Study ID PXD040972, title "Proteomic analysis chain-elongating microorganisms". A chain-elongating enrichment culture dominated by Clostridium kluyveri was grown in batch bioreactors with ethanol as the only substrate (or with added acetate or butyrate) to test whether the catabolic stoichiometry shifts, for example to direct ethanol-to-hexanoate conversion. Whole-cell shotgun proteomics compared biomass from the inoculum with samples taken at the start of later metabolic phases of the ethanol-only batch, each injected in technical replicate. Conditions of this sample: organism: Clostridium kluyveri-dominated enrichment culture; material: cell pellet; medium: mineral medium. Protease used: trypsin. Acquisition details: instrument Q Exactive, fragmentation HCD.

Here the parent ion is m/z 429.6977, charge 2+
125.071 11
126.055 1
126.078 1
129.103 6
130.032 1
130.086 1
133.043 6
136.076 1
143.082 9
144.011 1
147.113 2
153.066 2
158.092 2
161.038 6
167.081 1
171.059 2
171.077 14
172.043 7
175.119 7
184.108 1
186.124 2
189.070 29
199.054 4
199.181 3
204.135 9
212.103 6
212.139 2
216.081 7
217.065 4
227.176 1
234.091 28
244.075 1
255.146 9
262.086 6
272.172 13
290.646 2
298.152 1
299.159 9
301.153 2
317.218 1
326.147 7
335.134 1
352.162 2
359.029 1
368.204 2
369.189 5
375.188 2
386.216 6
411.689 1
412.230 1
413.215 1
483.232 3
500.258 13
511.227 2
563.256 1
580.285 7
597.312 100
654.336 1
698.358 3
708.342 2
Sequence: C(cam)TPNNPR
Match confidence: very high
Theoretical neutral mass: 857.3814 Da | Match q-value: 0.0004 | Precursor neutral mass: 857.381 Da | Order not fixed by the main ion series: none
Matched peaks: {"133.04": "a1", "158.09": "y1-NH3", "175.12": "y1", "184.11": "internal PN-CO", "212.10": "internal PN", "234.09": "a2", "244.08": "b2-H2O", "255.15": "y2-NH3", "262.09": "b2", "272.17": "y2", "290.65": "y5-NH3²⁺", "299.16": "y5²⁺", "326.15": "internal PNN", "368.20": "y3-H2O", "369.19": "y3-NH3", "386.22": "y3", "483.23": "y4-NH3", "500.26": "y4", "580.29": "y5-NH3", "597.31": "y5", "698.36": "y6"}